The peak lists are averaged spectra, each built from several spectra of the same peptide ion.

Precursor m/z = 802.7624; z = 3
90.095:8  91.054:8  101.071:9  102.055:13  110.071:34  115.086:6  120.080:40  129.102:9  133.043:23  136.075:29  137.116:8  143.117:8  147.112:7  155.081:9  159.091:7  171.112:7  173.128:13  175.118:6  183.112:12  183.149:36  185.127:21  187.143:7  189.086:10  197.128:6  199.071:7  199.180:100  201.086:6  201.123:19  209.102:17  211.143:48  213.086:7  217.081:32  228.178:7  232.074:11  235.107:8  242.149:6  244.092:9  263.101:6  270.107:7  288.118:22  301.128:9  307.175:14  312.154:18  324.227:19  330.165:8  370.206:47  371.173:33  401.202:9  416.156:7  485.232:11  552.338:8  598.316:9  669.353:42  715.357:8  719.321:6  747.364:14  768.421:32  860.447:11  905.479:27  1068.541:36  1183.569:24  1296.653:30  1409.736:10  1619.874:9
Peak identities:
  185.13 y1
  370.21 y3
  485.23 y4
  598.32 y5
  669.35 y6
  768.42 y7
  905.48 y8
  1068.54 y9
  1183.57 y10
  1296.65 y11
  1409.74 y12
  1619.87 y14
  199.18 a2
  143.12 int(VA-CO)
  171.11 int(VA)
  173.13 int(LS-CO)
  183.11 int(LS-H2O)
  183.15 int(PL-CO)
  189.09 int(SE-CO)
  199.07 int(SE-H2O)
  201.09 int(EA)
  201.12 int(LS)
  211.14 int(PL)
  217.08 int(SE)
  232.07 int(AC(+57.02))
  270.11 int(SEA-H2O)
  288.12 int(SEA)
  301.13 int(YH)
  312.15 int(LSE-H2O)
  324.23 int(PLI)
  330.17 int(LSE)
  371.17 int(C(+57.02)PL)
  401.20 int(LSEA)
  416.16 int(DYH)
  552.34 int(PLILD)
  102.06 imm E
  110.07 imm H
  133.04 imm C(cam)
  136.08 imm Y
Leading candidate: LLLSEAC(+57.02)PLILDYHVALDNAR(+10.01)
Certainty: confident
Modifications: carbamidomethylation on C7 and a heavy SILAC label on R21
Chemical formula: C101[13C]6H174N24[15N]4O32S
Explained intensity: 78%
Cleavages seen: 12 of 20

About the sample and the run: The origin of the sample is Escherichia coli. Fragmentation = HCD.